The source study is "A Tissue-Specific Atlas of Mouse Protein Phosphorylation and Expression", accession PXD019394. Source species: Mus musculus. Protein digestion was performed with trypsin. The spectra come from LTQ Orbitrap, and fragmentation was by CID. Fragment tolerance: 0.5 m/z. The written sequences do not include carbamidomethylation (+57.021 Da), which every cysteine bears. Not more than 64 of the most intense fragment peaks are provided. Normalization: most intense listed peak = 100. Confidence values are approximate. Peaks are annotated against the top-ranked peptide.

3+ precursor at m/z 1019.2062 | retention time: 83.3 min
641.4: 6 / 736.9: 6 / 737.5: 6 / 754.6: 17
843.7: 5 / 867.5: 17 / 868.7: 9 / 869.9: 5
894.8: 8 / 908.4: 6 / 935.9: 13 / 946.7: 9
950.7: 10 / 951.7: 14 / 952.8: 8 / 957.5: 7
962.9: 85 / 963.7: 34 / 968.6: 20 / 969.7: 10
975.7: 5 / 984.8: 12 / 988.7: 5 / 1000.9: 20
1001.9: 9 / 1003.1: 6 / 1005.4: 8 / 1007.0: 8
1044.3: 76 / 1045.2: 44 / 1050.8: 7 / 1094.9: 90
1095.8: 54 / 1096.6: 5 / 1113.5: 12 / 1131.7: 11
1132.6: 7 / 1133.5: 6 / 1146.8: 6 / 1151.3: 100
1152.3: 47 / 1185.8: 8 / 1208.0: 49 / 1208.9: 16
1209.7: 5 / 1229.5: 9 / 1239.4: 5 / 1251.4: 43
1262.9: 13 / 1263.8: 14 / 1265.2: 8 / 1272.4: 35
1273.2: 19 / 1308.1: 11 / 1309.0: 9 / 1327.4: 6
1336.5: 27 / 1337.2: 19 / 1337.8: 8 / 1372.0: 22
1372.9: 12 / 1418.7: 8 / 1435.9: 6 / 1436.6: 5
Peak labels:
641.4: b7
737.5: b8-17
754.6: b8
867.5: b9
868.7: b9 isotope
950.7: b10-18
962.9: y18^2+
968.6: b10
969.7: b10 isotope
1044.3: y19^2+
1094.9: y20^2+
1131.7: b11
1132.6: b11 isotope
1151.3: y21^2+
1208.0: y22^2+
1272.4: y23^2+
1308.1: y24^2+
1336.5: y25^2+
1372.0: y26^2+
1435.9: y27^2+
Matches: {"LAQAGAEILTYPSAFGSVTGPAHWEVLLR picked at isotope +1": 0.70}
Measured neutral mass: 3054.597 Da (M+1 peak)